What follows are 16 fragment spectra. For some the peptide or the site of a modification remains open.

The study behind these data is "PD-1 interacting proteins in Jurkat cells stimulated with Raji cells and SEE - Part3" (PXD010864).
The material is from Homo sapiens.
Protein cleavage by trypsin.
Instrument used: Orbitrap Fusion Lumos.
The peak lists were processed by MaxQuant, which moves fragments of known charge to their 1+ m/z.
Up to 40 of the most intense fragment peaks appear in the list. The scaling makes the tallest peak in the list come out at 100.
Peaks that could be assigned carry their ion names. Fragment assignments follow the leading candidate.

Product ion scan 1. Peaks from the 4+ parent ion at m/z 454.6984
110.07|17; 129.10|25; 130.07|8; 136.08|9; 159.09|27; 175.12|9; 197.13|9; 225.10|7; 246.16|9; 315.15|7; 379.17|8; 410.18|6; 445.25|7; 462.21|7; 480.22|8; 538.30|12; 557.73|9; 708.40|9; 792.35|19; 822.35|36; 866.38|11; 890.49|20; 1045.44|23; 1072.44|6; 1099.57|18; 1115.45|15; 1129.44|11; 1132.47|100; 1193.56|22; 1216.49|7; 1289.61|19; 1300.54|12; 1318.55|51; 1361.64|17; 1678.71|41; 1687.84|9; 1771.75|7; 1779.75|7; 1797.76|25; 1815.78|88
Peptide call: none found

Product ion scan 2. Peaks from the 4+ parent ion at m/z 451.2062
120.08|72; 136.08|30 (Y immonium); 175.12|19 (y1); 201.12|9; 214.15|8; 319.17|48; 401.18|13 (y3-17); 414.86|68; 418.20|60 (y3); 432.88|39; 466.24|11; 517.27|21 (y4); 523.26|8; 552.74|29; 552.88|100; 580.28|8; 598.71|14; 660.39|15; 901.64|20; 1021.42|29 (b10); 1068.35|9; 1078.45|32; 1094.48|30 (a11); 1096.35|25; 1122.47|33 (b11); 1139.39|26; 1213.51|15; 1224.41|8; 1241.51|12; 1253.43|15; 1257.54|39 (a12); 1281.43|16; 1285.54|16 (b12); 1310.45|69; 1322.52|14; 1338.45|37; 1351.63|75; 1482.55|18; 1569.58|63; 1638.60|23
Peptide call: VANPSGNLTETYVQDR, carrying a calcium ion in place of two protons (+37.947 Da) at an undetermined site
Confidence: 0.40
Lower-ranked matches: another sequence or form (confidence 0.60)

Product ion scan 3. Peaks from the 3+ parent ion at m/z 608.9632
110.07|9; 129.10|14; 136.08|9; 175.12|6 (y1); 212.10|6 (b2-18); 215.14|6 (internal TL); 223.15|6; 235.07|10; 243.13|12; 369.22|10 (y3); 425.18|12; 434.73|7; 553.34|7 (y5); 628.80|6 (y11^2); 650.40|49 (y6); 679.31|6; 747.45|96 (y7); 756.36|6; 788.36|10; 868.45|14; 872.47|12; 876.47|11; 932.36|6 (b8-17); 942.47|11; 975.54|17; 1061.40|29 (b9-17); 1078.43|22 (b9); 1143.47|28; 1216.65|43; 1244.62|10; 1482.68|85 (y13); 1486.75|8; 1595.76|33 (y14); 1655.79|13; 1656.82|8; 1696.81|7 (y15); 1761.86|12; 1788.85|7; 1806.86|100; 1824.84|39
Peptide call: QTLPEDNEEPPALPPR with a sodium ion in place of a proton (+21.982 Da); the site is not settled
Confidence: 0.90

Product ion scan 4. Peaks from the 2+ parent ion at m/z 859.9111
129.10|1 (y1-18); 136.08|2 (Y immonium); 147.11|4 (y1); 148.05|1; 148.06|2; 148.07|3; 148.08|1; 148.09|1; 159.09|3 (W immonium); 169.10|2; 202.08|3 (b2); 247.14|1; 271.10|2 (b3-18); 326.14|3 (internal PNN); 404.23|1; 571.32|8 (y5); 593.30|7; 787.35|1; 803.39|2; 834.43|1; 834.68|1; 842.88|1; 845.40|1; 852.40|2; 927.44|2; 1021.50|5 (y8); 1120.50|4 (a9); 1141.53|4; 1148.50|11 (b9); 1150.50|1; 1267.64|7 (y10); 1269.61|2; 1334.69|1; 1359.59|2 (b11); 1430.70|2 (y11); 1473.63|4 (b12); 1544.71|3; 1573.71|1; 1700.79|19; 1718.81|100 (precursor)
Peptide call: NSSYFVEWIPNNVK, carrying a sodium ion in place of a proton (+21.982 Da) at an undetermined site
Confidence: 0.90

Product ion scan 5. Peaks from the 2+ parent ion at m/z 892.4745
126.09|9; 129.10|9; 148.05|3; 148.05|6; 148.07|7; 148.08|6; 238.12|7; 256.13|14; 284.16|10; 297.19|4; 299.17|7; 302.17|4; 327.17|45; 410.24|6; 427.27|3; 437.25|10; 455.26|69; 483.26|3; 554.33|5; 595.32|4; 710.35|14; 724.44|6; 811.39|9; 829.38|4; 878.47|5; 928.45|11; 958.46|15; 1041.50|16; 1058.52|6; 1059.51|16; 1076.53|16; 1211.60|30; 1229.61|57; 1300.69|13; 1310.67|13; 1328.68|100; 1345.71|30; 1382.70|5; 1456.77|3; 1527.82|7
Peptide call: not identified

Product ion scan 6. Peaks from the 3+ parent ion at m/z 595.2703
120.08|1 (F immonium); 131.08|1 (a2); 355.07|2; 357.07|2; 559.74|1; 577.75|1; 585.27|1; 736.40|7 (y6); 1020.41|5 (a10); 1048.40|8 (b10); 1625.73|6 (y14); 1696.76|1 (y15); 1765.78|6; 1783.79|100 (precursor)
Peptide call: SAFSNLFGGEPLSYTR plus a calcium ion in place of two protons (+37.947 Da), site not determined
Confidence: 0.40
Lower-ranked matches: another sequence or form (confidence 0.60)

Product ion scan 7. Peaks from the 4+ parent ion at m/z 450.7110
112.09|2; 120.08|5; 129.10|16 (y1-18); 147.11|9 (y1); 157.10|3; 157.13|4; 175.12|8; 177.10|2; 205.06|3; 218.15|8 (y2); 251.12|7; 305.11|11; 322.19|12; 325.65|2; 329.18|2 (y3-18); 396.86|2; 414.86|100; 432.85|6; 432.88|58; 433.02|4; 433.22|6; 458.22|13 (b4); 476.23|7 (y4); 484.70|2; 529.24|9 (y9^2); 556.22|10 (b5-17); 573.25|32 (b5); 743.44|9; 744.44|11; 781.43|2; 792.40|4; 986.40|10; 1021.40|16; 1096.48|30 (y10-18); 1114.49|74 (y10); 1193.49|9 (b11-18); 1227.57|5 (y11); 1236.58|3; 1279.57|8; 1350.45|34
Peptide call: KVDDDLGTIESLEEAK, carrying a calcium ion in place of two protons (+37.947 Da) at an undetermined site
Confidence: 0.40
Lower-ranked matches: another sequence or form (confidence 0.60)

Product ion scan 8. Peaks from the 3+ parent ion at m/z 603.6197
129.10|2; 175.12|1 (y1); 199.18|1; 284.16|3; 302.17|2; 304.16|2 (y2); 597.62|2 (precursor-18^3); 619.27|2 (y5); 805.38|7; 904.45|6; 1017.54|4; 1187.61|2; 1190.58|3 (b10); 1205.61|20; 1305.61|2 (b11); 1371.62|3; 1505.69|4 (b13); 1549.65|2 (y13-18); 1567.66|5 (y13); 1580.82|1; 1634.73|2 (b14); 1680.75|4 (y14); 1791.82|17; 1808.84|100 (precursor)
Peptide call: KIQVLQQQADDAEER with a calcium ion in place of two protons (+37.947 Da); the site is not settled
Confidence: 0.40
Lower-ranked matches: another sequence or form (confidence 0.60)

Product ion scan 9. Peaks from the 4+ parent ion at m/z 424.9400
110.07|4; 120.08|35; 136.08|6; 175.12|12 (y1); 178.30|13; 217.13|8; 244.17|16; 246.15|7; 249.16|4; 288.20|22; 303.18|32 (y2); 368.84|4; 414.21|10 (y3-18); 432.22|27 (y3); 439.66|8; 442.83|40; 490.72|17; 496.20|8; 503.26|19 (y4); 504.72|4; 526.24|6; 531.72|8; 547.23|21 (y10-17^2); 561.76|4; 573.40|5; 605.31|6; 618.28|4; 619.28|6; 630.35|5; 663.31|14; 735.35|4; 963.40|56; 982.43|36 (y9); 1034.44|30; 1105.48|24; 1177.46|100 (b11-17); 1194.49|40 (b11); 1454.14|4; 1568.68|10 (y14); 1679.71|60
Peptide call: QC(+57.02)ANLQAAIADAEQR, carrying a calcium ion in place of two protons (+37.947 Da) at an undetermined site
Confidence: 0.40
Lower-ranked matches: another sequence or form (confidence 0.60)

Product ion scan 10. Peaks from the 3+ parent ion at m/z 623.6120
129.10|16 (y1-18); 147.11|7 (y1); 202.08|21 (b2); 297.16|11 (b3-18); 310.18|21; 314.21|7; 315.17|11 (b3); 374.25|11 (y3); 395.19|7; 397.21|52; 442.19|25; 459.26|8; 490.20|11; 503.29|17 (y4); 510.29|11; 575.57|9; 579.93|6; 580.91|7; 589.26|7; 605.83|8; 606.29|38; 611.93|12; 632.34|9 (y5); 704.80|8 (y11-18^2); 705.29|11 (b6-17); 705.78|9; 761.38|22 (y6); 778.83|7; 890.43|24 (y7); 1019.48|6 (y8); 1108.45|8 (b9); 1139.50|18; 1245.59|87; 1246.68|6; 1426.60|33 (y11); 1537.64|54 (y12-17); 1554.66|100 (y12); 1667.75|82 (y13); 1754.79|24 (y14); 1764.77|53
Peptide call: NSLQEQQEEEEEARK plus a sodium ion in place of a proton (+21.982 Da), site not determined
Confidence: 0.90

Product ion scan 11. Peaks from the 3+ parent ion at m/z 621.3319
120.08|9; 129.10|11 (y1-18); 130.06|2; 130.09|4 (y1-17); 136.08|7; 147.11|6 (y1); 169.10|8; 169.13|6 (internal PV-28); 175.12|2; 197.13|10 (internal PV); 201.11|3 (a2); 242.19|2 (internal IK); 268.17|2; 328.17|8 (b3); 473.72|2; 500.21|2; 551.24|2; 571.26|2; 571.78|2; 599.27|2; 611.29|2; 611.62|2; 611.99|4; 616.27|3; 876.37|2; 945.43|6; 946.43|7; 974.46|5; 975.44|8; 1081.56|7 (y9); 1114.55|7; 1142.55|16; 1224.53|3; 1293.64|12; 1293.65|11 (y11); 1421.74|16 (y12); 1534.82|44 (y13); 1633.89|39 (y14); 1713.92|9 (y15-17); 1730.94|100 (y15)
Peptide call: MPVIKPDIANWELSVK, carrying a sodium ion in place of a proton (+21.982 Da) at an undetermined site
Confidence: 0.40
Lower-ranked matches: another sequence or form (confidence 0.60)

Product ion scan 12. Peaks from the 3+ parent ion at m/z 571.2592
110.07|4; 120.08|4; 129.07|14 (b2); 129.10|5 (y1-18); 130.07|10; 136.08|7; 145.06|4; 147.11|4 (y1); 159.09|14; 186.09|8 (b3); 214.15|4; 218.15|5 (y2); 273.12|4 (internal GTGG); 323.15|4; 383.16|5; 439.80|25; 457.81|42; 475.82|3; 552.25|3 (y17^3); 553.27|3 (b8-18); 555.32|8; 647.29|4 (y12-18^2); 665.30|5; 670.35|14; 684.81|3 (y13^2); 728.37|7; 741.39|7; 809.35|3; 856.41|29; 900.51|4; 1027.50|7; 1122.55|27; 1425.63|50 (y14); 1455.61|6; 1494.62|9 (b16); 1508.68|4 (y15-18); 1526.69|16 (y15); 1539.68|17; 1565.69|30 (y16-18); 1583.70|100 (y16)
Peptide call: GAGTGGLGLTVEGPC(+57.02)EAK + a calcium ion in place of two protons (+37.947 Da) (site open)
Confidence: 0.40
Lower-ranked matches: another sequence or form (confidence 0.60)

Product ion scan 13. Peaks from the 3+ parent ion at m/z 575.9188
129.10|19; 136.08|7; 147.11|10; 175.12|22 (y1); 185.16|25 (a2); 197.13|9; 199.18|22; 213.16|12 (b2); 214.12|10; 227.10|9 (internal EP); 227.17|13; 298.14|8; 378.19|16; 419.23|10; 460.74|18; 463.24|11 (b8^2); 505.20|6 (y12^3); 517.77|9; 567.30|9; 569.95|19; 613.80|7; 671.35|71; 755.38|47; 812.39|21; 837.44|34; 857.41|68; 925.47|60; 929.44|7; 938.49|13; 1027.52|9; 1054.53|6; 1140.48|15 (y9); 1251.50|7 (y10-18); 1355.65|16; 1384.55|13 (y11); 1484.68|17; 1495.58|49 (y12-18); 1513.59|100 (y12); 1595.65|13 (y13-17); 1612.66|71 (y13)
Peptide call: IVEDEPNKIC(+57.02)EADR with a calcium ion in place of two protons (+37.947 Da); the site is not settled
Confidence: 0.40
Lower-ranked matches: another sequence or form (confidence 0.60)

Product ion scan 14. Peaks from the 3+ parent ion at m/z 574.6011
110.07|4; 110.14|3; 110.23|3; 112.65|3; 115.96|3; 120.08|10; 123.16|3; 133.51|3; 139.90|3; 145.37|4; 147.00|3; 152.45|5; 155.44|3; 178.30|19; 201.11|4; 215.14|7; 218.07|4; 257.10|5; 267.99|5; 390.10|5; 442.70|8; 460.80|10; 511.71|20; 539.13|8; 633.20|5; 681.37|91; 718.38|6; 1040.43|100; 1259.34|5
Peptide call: unknown

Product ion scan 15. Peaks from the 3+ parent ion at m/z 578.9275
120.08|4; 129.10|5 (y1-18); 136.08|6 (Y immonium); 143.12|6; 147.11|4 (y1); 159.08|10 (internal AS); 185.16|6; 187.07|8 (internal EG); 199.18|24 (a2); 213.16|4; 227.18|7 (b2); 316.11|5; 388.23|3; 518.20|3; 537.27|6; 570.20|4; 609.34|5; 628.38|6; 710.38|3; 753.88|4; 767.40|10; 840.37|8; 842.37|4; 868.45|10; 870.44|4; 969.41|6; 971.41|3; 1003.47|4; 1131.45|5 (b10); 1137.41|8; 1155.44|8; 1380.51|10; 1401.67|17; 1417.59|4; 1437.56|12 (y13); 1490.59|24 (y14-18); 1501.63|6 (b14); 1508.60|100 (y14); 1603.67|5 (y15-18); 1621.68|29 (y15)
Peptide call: LIASYC(+57.02)NVGDIEGASK, carrying a calcium ion in place of two protons (+37.947 Da) at an undetermined site
Confidence: 0.30
Lower-ranked matches: another sequence or form (confidence 0.70)

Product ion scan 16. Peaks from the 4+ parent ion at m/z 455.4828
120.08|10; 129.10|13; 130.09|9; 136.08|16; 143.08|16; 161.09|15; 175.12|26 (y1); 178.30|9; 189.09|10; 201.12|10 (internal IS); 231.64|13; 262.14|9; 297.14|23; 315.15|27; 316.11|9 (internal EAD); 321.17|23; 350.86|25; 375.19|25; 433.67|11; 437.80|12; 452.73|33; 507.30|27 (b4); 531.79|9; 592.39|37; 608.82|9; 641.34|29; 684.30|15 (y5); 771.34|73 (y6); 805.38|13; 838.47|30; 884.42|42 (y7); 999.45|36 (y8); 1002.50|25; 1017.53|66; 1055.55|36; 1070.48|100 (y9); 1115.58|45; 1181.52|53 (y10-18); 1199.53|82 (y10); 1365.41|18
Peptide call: KHQLLEADISAH(+57.02)EDR
Confidence: 0.55
Lower-ranked matches: KHQLLEADISAHED(+57.02)R (confidence 0.10); KHQLLEADISAHE(+57.02)DR (confidence 0.05); another sequence or form (confidence 0.30)